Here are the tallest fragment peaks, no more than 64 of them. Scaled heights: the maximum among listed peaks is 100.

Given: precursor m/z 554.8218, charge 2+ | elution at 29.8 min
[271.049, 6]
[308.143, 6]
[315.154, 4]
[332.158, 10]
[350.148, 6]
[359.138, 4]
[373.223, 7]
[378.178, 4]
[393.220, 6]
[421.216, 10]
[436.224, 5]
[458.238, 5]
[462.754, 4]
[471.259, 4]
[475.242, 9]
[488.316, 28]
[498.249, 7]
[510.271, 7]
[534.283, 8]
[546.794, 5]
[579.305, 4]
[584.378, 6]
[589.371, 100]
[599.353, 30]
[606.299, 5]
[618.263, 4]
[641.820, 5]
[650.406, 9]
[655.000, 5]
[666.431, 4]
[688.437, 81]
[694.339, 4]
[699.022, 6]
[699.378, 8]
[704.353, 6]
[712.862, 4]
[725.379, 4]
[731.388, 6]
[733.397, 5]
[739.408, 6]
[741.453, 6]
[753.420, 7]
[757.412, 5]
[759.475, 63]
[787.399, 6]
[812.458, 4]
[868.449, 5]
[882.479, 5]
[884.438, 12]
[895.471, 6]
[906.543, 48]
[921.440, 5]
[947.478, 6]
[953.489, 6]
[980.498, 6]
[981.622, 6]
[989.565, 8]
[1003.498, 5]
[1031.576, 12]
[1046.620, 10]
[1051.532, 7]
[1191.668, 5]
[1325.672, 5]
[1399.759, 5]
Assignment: TTFAVTSILR (prob. 99%)
Chemical formula: C50H85N13O15 | Monoisotopic mass: 1107.6288 Da | Error: +0.2 ppm | Species: Homo sapiens | Peptide ends: one end was not made by the enzyme | Residues the ladder does not order: S7-R10
Fragment ions:
y4 488.316
y5 589.371
y6 688.437
y7 759.475
y8 906.543
b4 421.216
y7-H2O 741.453
b3-H2O 332.158

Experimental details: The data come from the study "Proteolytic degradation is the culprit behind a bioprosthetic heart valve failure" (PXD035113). Sample organism: Homo sapiens. Digestion of the proteins employed trypsin. The experiment used maXis as its mass spectrometer.